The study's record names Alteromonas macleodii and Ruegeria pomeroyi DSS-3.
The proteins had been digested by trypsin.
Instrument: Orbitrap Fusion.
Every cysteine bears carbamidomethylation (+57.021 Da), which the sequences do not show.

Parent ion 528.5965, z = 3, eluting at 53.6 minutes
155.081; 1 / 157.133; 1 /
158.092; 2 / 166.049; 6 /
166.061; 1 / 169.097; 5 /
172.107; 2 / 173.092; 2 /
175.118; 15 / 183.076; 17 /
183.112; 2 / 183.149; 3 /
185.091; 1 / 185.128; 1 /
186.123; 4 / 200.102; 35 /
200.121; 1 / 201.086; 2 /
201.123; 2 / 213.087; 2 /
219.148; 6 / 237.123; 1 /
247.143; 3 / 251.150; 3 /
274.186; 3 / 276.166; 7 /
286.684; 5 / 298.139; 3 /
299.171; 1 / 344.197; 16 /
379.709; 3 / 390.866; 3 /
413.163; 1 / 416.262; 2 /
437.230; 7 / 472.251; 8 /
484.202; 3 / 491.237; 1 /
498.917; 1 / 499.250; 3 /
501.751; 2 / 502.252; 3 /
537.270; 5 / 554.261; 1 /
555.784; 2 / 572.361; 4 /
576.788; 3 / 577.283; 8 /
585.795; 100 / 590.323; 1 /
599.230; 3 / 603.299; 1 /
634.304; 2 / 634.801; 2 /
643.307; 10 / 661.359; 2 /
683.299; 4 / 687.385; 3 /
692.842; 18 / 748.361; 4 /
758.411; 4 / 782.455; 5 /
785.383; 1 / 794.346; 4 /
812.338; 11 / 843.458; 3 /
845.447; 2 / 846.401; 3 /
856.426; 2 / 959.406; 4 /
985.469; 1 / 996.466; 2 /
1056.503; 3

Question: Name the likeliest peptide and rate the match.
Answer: AQVDPAEADDRLQR (prob. 99%)

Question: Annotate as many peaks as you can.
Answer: y1 = 175.118; y3 = 416.262; y4 = 572.361; y4++ = 286.684; y5 = 687.385; y5++ = 344.197; y7++ = 437.230; y8++ = 501.751; y9++ = 537.270; y10++ = 585.795; y11++ = 643.307; y12++ = 692.842; b2 = 200.102; b3 = 299.171; y1-NH3 = 158.092; y3-NH3++ = 200.121; y6-NH3 = 785.383; y7-NH3 = 856.426; y8-NH3 = 985.469; y9-NH3 = 1056.503; y10-H2O++ = 576.788; y10-NH3++ = 577.283; y11-H2O++ = 634.304; y11-NH3++ = 634.801; y13-NH3++ = 748.361; b2-NH3 = 183.076; a2 = 172.107; int PA = 169.097; int AE-CO = 173.092; int DP-CO = 185.091; int AE = 201.086; int DP = 213.087; int PAE = 298.139; int DPAE = 413.163; int PAEAD = 484.202; int PAEADD = 599.230; y8++ isotope = 502.252

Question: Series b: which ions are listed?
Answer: b2 and b3.

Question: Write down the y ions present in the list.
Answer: y1, y3, y4, y5, y7, y8, y9, y10, y11 and y12.

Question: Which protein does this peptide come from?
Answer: tRNA-2-methylthio-N(6)-dimethylallyladenosine synthase (miaB, Q5LLM0, Ruegeria pomeroyi), residues 351 to 364.

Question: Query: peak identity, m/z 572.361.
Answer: The m/z 572.361 peak is y4, meaning the last 4 residues (RLQR), charge 1+.